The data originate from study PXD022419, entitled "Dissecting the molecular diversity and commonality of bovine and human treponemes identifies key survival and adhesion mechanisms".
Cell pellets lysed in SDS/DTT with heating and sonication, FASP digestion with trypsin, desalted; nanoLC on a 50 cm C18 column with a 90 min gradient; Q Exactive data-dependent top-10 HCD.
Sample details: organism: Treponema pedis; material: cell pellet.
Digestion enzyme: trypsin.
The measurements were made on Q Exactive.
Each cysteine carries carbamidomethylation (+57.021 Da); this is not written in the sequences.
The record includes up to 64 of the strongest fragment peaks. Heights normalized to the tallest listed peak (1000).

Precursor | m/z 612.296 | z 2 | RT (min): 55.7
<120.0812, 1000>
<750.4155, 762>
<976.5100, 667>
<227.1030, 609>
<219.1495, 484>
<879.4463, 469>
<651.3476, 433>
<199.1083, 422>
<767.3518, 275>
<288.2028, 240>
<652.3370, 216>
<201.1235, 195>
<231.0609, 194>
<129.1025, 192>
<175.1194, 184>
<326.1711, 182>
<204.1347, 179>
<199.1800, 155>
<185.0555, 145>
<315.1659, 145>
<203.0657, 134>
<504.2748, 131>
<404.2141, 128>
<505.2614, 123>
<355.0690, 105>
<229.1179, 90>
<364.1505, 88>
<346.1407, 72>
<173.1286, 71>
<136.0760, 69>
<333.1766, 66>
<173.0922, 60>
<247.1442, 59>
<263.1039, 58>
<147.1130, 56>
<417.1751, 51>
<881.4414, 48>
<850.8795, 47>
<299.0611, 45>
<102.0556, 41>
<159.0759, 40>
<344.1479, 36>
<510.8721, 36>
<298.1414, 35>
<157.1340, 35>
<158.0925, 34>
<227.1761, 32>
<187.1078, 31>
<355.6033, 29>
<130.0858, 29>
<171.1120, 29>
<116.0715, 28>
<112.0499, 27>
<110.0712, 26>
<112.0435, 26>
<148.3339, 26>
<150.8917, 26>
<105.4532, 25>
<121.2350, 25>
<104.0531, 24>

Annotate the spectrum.
147.11 = y1+ | 204.13 = y2+ | 333.18 = y3+ | 404.21 = y4+ | 505.26 = y5+ | 652.34 = y6+ | 767.35 = y7+ | 231.06 = b2+ | 344.15 = b3+ | 129.10 = y1-H2O+ | 130.09 = y1-NH3+ | 187.11 = y2-NH3+ | 315.17 = y3-H2O+ | 203.07 = a2+ | 346.14 = internal DFT-H2O | 364.15 = internal DFT | 102.06 = immonium E | 120.08 = immonium F

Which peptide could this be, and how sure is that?
DDLLDFTAEGK
Assignment confidence: very strong, 99%
Apparently also in the isolation window: FVPEVFSELR (2+), giving 175.12 = y1+ | 247.14 = b2+ | 288.20 = y2+ | 504.27 = y4+ | 651.35 = y5+ | 750.42 = y6+ | 976.51 = y8+